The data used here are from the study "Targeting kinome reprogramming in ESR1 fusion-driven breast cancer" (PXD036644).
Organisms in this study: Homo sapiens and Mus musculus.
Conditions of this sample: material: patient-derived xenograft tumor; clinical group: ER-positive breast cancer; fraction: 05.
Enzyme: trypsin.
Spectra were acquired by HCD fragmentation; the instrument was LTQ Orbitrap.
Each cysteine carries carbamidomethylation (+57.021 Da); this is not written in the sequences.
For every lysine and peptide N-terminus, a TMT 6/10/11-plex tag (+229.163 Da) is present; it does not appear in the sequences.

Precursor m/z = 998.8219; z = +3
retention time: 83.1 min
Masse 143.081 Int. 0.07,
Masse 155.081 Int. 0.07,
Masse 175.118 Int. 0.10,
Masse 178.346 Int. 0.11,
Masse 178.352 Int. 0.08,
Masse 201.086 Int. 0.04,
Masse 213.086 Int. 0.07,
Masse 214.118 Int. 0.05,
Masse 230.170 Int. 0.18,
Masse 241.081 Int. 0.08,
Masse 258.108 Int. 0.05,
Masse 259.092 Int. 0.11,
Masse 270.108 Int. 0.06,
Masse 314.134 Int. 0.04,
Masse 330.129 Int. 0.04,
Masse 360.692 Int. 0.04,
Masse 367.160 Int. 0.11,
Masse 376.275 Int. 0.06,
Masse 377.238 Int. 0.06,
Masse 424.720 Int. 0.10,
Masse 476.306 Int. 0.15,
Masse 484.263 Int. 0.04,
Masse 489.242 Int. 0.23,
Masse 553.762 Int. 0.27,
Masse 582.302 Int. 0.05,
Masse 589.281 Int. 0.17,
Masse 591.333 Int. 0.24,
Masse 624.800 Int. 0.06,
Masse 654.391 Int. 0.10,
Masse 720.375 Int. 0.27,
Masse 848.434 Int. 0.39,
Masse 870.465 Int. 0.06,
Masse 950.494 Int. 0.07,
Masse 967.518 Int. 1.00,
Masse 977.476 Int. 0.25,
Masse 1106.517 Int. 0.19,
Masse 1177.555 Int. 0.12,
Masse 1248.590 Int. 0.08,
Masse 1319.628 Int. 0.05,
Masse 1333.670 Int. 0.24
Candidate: FVDEQEEAAAAAAEPGPDPSEVD[Dehydrated]GLLR, medium
Measured neutral mass: 2993.444 Da
What each peak is: 143.081 = int(AA) | 155.081 = int(PG) | 175.118 = y1 | 201.086 = int(EA) | 213.086 = int(PD) | 214.118 = int(AAA) | 230.170 = whole tag | 241.081 = int(EE-H2O) | 258.108 = int(EQ) | 259.092 = int(EE) | 270.108 = int(GPD) | 314.134 = int(PSE) | 330.129 = int(EEA) | 367.160 = int(PGPD) | 377.238 = b1 | 476.306 = b2 | 484.263 = y9++ | 591.333 = b3 | 654.391 = y6 | 720.375 = b4 | 848.434 = b5 | 870.465 = y8 | 950.494 = y9-NH3 | 967.518 = y9 | 977.476 = b6 | 1106.517 = b7 | 1177.555 = b8 | 1248.590 = b9 | 1319.628 = b10 | 1333.670 = y13